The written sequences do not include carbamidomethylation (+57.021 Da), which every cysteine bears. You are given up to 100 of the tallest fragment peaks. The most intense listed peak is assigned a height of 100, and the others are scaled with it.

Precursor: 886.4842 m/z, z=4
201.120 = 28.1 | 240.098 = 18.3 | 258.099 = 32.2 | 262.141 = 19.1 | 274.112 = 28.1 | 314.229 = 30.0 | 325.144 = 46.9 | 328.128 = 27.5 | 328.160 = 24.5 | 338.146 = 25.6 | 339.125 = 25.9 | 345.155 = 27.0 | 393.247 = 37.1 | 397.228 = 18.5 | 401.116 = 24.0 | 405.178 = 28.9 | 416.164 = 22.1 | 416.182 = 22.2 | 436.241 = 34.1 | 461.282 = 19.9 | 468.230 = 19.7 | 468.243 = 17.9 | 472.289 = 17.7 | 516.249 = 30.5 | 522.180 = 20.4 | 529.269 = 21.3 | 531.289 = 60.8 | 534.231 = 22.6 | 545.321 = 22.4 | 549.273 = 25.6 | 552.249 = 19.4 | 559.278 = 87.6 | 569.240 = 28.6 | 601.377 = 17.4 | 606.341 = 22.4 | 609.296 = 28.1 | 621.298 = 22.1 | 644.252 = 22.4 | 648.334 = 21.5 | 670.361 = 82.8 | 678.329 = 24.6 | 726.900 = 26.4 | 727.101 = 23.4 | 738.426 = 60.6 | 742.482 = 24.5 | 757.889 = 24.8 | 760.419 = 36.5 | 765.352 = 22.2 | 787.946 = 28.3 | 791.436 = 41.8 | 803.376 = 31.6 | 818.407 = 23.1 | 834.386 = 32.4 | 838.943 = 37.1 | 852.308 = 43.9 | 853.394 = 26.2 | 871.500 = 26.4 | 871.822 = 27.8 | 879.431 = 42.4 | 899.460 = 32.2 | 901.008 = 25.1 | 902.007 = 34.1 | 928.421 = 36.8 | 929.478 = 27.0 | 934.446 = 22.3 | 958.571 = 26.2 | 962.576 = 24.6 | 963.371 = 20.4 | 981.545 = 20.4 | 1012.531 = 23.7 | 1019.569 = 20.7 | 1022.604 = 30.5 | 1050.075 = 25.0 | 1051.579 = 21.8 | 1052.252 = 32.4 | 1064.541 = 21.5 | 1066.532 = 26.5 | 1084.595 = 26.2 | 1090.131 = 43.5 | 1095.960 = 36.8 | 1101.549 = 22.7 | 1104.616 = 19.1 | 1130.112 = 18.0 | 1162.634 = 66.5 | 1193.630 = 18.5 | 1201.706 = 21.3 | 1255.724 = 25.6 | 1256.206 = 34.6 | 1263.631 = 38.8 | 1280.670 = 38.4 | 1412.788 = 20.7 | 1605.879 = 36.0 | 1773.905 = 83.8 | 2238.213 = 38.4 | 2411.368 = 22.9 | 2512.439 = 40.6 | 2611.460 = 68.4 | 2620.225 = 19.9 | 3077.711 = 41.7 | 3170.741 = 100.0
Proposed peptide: STGGAPTFNVTVTMTAKTLVLLMGKEGVHGGLINK
Conf.: high, 90%
Mods: none; Matched intensity: 13%; From protein: Profilin-1 (Pfn1, P62962); Measured neutral mass: 3541.908 Da
Annotated peaks:
y6 601.377
y7 738.426
y13++ 670.361
y14++ 726.900
y21++ 1090.131
y21+++ 727.101
y23 2411.368
y24++ 1255.724
y25 2611.460
y27++ 1412.788

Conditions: Sample from Mus musculus. Recorded for this sample: material: sperm from caudal epididymis; time: 8 weeks old; multiplexed genotypes: Tmem232 knockout and wild type. The protease here was trypsin. Acquired on timsTOF Pro. The software merged each recognised isotope cluster into one peak at charge 1.